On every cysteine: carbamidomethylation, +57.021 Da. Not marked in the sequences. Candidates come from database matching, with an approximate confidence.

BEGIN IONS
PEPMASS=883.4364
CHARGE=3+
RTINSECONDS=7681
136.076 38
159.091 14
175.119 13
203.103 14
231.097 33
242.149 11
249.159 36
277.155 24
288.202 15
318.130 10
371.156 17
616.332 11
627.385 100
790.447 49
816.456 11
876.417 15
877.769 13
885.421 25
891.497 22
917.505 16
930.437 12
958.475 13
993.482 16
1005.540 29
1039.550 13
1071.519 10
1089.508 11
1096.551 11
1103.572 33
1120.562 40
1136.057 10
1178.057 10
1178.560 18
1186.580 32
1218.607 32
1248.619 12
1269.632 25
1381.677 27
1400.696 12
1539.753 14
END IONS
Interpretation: LYTEKAYK(ac)TEMQDNTYPEILR (likely, 75%) / LYTEK(ac)AYKTEMQDNTYPEILR (unlikely, 20%)
Protein match: ATP-dependent RNA helicase DHX15 (DHX15, O43143)
Location: 484-504
Organism: Homo sapiens
Peak identities (best match): y1 = 175.119, y2 = 288.202, y5 = 627.385, y6 = 790.447, y7 = 891.497, y8 = 1005.540, y9 = 1120.562, y10 = 1248.619, y17++ = 1071.519, y18++ = 1136.057, y19++ = 1186.580, b2 = 277.155, b8 = 1039.550, b10 = 1269.632, b11 = 1400.696, y19-NH3++ = 1178.057, a2 = 249.159, precursor-NH3+++ = 877.769, TE-CO internal = 203.103, TE internal = 231.097, imm. Y = 136.076, y19-NH3++ 13C = 1178.560

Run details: Source organism: Homo sapiens. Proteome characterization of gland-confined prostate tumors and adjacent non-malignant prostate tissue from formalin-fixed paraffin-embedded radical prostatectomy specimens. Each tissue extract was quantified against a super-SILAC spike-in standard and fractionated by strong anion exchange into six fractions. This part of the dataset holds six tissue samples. The sample: material: FFPE prostate tissue; extract: whole cell protein extract; method: super-SILAC spike-in, SAX fractionation, Q Exactive. Proteolysis was carried out with trypsin. Note that fragmentation was by HCD.